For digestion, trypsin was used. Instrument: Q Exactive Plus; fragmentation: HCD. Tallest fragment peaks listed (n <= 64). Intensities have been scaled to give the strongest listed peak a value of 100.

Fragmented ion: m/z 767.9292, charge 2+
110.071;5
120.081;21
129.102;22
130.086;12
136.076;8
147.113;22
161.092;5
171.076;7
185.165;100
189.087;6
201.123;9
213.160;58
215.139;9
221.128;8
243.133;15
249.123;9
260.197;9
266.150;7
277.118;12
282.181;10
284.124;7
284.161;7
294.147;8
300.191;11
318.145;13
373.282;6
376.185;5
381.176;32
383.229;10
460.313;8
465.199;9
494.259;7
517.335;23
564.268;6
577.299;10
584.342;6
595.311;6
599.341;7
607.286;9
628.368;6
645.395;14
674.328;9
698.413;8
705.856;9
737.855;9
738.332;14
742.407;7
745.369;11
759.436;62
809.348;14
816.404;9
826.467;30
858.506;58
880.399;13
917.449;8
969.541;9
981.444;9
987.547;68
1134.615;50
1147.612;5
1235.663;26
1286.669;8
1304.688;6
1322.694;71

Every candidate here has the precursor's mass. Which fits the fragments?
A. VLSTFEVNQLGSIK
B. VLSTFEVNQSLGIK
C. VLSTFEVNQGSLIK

Option: C; peptide: VLSTFEVNQGSLIK. How many b and y ions does each candidate match? 12 for A, 12 for B and 14 for C.

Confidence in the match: confident, 99%
Assigned peaks:
185.165  a2
1322.694  y12
987.547  y9
759.436  y7
213.160  b2
858.506  y8
1134.615  y10
1235.663  y11
517.335  y5
129.102  y1-H2O
147.113  y1
120.081  immonium F
645.395  y6
130.086  y1-NH3
277.118  int(FE)
300.191  b3
383.229  b4-H2O
282.181  b3-H2O
249.123  int(TF)
260.197  y2
465.199  int(STFE)
201.123  int(LS)
969.541  y9-H2O
221.128  int(TF-CO)
460.313  y4
171.076  int(ST-H2O)
742.407  y7-NH3
628.368  y6-NH3
1304.688  y12-H2O
373.282  y3
189.087  int(ST)
376.185  int(FEV)
161.092  int(ST-CO)